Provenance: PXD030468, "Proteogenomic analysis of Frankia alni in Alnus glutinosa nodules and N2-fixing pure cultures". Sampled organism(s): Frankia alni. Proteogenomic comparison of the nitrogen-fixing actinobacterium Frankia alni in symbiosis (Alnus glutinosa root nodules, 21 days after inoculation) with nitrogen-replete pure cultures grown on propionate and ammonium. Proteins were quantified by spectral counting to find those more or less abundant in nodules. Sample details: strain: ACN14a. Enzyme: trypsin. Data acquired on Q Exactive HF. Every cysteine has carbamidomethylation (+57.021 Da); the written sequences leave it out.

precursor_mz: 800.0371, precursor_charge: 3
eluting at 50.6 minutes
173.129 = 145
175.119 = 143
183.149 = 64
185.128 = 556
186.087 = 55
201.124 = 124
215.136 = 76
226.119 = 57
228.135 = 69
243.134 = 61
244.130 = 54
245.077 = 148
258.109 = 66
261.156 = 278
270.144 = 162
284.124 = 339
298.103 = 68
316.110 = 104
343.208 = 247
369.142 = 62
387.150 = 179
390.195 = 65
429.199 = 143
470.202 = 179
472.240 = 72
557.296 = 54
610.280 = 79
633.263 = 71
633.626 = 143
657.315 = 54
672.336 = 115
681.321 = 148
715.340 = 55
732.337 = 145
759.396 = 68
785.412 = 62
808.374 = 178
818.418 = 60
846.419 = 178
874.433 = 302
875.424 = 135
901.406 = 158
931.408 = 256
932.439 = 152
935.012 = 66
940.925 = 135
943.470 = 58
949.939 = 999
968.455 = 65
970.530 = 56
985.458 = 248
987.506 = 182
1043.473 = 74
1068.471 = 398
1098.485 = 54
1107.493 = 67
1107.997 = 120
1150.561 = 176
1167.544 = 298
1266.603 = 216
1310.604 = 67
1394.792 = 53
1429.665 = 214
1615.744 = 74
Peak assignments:
b2: 185.128
internal-APG: 226.119
internal-IE: 243.134
y2-17: 244.130
internal-ED: 245.077
y2: 261.156
internal-DAP: 284.124
internal-EDA-18: 298.103
internal-EDA: 316.110
y3: 390.195
b4: 429.199
internal-PGEW: 470.202
y5: 610.280
internal-PGEWY: 633.263
y6: 681.321
y12^2: 715.340
internal-PGEWYV: 732.337
y13^2: 808.374
y15^2: 901.406
y8: 931.408
y16-18^2: 940.925
y16^2: 949.939
y17^2: 985.458
y9: 1068.471
y19-18^2: 1098.485
y19^2: 1107.493
y19^2 isotope: 1107.997
y10: 1167.544
y11: 1266.603
y12: 1429.665
y13: 1615.744
Candidate: AIEDAPGEWYVVHSYAGYENK
Conf.: very high
Modified residues: none | Theoretical neutral mass: 2397.0913 Da | Intensity explained: 62% | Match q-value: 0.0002 | Source protein: Transcription termination/antitermination protein NusG (nusG, Q0RRT7) | Species: Frankia alni | Precursor neutral mass: 2397.089 Da